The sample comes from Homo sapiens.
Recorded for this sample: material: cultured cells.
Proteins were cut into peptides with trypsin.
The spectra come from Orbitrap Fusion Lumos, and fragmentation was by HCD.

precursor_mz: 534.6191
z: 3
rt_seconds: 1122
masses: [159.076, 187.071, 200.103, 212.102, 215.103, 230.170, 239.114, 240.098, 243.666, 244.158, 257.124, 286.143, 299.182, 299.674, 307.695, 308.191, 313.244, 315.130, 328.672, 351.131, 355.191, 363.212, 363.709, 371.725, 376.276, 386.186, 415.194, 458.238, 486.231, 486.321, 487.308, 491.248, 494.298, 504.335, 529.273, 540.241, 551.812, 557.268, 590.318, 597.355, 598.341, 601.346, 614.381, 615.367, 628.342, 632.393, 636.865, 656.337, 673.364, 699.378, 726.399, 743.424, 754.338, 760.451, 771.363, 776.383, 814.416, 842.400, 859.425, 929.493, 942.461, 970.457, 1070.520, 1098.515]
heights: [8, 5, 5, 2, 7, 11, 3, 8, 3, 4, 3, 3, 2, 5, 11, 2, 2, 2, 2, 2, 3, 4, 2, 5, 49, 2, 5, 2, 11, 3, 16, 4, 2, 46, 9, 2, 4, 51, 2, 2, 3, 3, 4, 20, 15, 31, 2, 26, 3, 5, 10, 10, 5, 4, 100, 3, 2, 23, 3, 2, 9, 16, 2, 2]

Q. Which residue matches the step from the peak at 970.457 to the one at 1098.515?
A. A difference of 128.058 is observed; it matches glutamine (Q), residue mass 128.059.

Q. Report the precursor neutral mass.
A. 1600.835 Da, from (m/z − 1.00728) × 3.

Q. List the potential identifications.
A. REEAAVDAQQQK[+229.1629]
Estimated confidence: 99%
Close rivals: nothing close

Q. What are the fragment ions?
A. int(DA-28) at 159.076; int(DA) at 187.071; int(AQ) at 200.103; int(VD) at 215.103; intact tag at 230.170; y2-17(2+) at 244.158; int(QQ) at 257.124; y3-17(2+) at 308.191; int(DAQ) at 315.130; b6(2+) at 328.672; y1 at 376.276; b7(2+) at 386.186; b3 at 415.194; a4 at 458.238; b4 at 486.231; y2-18 at 486.321; y2-17 at 487.308; y2 at 504.335; a5 at 529.273; b5-17 at 540.241; b5 at 557.268; y3-18 at 614.381; y3-17 at 615.367; a6 at 628.342; y3 at 632.393; b6 at 656.337; y4-17 at 743.424; b7-17 at 754.338; y4 at 760.451; b7 at 771.363; b8 at 842.400; y6-17 at 929.493; a9 at 942.461; b9 at 970.457; a10 at 1070.520; b10 at 1098.515

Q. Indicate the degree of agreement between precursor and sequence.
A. The calculated value is m/z 534.6197, and the resulting error is -1.1 ppm.